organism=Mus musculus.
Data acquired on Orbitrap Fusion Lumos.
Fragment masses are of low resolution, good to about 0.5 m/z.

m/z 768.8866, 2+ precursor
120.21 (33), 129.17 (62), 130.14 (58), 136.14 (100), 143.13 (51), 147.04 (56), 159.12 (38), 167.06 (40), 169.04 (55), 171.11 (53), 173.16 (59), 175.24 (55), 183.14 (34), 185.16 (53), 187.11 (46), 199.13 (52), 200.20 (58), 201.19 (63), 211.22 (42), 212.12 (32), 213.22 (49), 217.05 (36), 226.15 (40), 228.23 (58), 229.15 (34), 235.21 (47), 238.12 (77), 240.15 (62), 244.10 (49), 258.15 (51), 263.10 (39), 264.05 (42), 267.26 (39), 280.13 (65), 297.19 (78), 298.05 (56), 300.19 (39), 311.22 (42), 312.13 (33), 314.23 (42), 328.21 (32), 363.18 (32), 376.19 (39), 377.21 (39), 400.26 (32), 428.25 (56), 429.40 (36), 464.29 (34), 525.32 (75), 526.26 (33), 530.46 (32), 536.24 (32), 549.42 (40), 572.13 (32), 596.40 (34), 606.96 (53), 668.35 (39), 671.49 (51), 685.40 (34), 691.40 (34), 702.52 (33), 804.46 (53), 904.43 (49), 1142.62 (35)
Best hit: NLS[Phospho]PAAVINLTSEK
How sure: confident, 99%
Modifications: phosphorylation on S3; Elemental formula: C63H110N17O25P; Theoretical neutral mass: 1535.7596 Da; Matched intensity: 17%; Backbone bonds with an ion: 7 of 13; From protein: Amyloid beta precursor protein binding family B member 2 (Apbb2, Q9DBR4); Organism: Mus musculus; Measured neutral mass: 1535.759 Da
Interpreted peaks: 147.04 [y1], 363.18 [y3], 464.29 [y4], 691.40 [y6], 804.46 [y7], 1142.62 [y11], 572.13 [y11++], 228.23 [b2], 297.19 [b3-H3PO4], 536.24 [b6-H3PO4], 200.20 [a2]